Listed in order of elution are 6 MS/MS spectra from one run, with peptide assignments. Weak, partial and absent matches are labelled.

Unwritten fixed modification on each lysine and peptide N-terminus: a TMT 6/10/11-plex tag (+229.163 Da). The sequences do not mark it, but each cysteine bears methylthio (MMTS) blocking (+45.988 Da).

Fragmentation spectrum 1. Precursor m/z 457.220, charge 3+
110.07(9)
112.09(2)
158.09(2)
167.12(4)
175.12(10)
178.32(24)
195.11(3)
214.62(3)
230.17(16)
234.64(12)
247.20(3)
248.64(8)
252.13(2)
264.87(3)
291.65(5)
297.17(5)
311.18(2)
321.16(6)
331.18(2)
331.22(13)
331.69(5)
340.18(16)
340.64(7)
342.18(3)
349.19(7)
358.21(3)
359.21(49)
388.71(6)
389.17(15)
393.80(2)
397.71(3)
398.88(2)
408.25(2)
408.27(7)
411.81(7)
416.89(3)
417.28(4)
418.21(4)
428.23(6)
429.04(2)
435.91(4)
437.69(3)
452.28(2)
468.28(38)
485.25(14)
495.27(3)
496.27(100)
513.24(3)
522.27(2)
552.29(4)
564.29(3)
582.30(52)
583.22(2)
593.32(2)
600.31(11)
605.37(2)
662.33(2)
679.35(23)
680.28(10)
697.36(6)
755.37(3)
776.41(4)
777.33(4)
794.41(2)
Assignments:
ion	m/z
y1	175.12
y5	583.22
y6	680.28
y6^2	340.64
y7	777.33
y7^2	389.17
y8^2	437.69
b1	359.21
b2	496.27
b2^2	248.64
b3	593.32
b3^2	297.17
y1-NH3	158.09
y3-NH3	342.18
y4-H3PO4	428.23
y4-H3PO4^2	214.62
y5-H3PO4	485.25
y6-H3PO4	582.30
y6-H3PO4^2	291.65
y7-H3PO4	679.35
y7-H3PO4^2	340.18
y8-H3PO4	776.41
y8-H3PO4^2	388.71
a1	331.22
a2	468.28
internal PP-CO	167.12
internal PP	195.11
internal PPG	252.13
internal PPPG	349.19
immonium H	110.07
immonium R-NH3	112.09
cleaved tag	230.17
Leading candidate: EHPPPGS(ph)PSR [moderate, 80%]; EHPPPGSPS(ph)R [very weak, 15%]
The doubt is over which residue is modified.
Protein's organism: Mus musculus

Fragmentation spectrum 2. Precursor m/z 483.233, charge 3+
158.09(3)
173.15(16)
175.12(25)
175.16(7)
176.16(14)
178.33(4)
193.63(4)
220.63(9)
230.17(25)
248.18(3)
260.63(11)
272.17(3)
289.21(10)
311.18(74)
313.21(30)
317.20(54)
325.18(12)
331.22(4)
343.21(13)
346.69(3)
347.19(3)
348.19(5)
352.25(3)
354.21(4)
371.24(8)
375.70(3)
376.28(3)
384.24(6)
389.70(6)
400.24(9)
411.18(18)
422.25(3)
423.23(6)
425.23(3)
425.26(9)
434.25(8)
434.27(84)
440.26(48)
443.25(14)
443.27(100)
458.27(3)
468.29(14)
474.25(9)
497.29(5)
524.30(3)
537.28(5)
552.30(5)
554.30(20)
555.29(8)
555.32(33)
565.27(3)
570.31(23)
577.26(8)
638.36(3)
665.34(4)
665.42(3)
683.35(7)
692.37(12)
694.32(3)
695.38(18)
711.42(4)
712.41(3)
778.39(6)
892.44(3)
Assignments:
ion	m/z
y1	175.12
y3	343.21
y4	440.26
y4^2	220.63
y5	554.30
y6	683.35
b1	317.20
y1-NH3	158.09
y4-H2O	422.25
y4-NH3	423.23
y5-NH3	537.28
y6-H2O	665.34
b4-H3PO4	570.31
a1	289.21
cleaved tag	230.17
Leading candidate: SPSS(ph)PENPPAR [moderate, 70%]; SPS(ph)SPENPPAR [very weak, 25%]
The doubt is over which residue is modified.
Protein's organism: Mus musculus

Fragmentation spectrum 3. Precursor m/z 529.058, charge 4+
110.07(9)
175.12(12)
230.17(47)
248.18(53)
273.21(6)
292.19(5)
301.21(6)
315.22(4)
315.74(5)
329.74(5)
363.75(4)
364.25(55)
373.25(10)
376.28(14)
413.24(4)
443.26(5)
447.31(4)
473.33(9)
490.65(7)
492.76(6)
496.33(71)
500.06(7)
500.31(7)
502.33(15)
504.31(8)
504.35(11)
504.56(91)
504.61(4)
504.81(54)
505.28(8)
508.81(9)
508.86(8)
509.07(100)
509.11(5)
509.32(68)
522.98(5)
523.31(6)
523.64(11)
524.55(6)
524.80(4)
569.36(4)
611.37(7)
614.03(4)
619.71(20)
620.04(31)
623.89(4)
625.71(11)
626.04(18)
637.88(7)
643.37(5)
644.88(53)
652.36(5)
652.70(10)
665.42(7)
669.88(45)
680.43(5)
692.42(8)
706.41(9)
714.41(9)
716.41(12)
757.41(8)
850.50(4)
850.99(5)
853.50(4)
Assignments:
ion	m/z
y1	376.28
y2	447.31
y7^2	644.88
b1	301.21
b2^2	329.74
b3^2	413.24
b3-H3PO4^2	364.25
a1	273.21
p-H3PO4^4	504.56
p-H2O^4	524.55
p-NH3^4	524.80
cleaved tag	230.17
p-H3PO4^4 isotope	504.81
Leading candidate: AKS(ph)PEKEEAK [strong, 95%]
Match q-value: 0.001
Protein's organism: Mus musculus
Order not fixed by the main ion series: P4-E8

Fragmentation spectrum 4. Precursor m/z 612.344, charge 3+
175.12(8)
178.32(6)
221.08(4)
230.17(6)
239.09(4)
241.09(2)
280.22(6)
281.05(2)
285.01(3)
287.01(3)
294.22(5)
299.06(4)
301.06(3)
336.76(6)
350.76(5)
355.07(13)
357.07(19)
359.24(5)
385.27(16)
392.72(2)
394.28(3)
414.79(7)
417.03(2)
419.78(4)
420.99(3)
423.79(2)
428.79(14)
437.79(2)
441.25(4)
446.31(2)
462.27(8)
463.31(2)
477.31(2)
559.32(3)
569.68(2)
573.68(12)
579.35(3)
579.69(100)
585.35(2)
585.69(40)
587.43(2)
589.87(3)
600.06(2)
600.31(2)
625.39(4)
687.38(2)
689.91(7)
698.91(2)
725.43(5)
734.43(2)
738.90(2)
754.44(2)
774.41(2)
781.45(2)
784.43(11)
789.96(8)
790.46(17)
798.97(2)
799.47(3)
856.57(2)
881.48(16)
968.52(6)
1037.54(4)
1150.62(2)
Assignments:
ion	m/z
y1	175.12
y3	359.24
y5	559.32
y6	687.38
y7	784.43
y7^2	392.72
y8	881.48
y8^2	441.25
y9	968.52
b1	587.43
b1^2	294.22
b2^2	350.76
b9^2	738.90
b10^2	774.41
y10-H3PO4	1037.54
y11-H3PO4	1150.62
b3-H3PO4^2	385.27
b4-H3PO4	856.57
b4-H3PO4^2	428.79
b5-H3PO4^2	477.31
b7-H3PO4^2	589.87
b8-H3PO4^2	625.39
b9-H3PO4^2	689.91
b10-H3PO4^2	725.43
p-H3PO4^3	579.69
cleaved tag	230.17
Leading candidate: KLS(ph)SPPQAEAIR [strong, 90%]; KLSS(ph)PPQAEAIR [very weak, 10%]
The doubt is over which residue is modified.
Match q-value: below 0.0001
Protein's organism: Mus musculus
Order not fixed by the main ion series: A8-E9

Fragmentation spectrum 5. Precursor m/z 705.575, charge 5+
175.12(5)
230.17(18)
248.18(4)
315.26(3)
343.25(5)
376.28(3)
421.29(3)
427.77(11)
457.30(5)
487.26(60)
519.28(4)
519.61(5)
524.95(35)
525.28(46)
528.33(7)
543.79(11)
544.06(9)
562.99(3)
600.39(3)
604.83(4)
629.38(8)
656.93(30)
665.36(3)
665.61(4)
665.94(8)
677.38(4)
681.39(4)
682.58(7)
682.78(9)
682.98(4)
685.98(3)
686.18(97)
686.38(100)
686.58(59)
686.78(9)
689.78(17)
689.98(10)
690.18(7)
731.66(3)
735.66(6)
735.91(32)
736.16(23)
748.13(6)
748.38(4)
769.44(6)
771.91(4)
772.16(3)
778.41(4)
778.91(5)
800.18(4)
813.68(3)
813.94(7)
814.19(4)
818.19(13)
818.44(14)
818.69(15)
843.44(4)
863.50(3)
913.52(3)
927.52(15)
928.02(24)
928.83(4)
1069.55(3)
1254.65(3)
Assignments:
ion	m/z
y1	175.12
y5	487.26
y15^3	524.95
b1	343.25
b2	457.30
b3	528.33
b4	629.38
y15-NH3^2	778.41
b6-H3PO4	769.44
b10-H3PO4	1254.65
b13-H3PO4^2	927.52
a1	315.26
p-H3PO4^5	685.98
cleaved tag	230.17
y15^3 isotope	525.28
y15-NH3^2 isotope	778.91
b13-H3PO4^2 isotope	928.02
Leading candidate: LNATAS(ph)LEQDKIEPPRAPRPQADPSAGR [strong, 85%]; anything else [very weak, 15%]
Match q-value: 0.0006
Protein's organism: Mus musculus
Order not fixed by the main ion series: A5-E13, P14-D23, P24-G27

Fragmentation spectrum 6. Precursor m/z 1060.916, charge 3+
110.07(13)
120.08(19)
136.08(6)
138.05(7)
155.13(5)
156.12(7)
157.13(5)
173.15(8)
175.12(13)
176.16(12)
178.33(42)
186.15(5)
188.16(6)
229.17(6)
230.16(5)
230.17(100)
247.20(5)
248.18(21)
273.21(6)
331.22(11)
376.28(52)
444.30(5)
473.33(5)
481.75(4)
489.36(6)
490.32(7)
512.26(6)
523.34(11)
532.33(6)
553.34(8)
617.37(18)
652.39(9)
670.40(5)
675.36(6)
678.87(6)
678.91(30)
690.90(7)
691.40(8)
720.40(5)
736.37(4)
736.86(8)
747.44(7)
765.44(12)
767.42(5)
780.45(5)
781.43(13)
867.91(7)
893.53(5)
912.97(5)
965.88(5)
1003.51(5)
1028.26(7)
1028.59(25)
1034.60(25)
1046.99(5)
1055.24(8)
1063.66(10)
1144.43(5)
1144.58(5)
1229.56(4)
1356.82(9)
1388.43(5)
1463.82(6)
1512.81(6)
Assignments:
ion	m/z
y1	376.28
y2	490.32
y4	765.44
y7	1356.82
y7^2	678.91
b1	331.22
b2	444.30
b5	1063.66
b5^2	532.33
b10^2	912.97
y5-NH3^2	553.34
y7-NH3^2	670.40
p-H3PO4^3	1028.26
p-NH3^3	1055.24
immonium H	110.07
immonium F	120.08
immonium Y	136.08
cleaved tag	230.17
Leading candidate: TIFKDFY(ph)ELEPHKFQNK [strong, 90%]
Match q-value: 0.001
Order not fixed by the main ion series: F3-D5, F6-E10, P11-K13, F14-Q15

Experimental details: The sample under study is from Mus musculus. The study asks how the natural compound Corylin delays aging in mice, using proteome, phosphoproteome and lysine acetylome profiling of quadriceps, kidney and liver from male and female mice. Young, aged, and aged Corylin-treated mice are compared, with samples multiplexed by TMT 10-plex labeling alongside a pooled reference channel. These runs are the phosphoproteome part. Experimental condition: strain: C57BL/6J; material: quadriceps muscle; extract: TiO2 phosphopeptide enrichment (acetyl-lysine flow-through); sex: male; mixed groups: young, aged, aged + Corylin, pooled reference. Enzyme used for proteolysis: trypsin. Instrument | Orbitrap Fusion Lumos.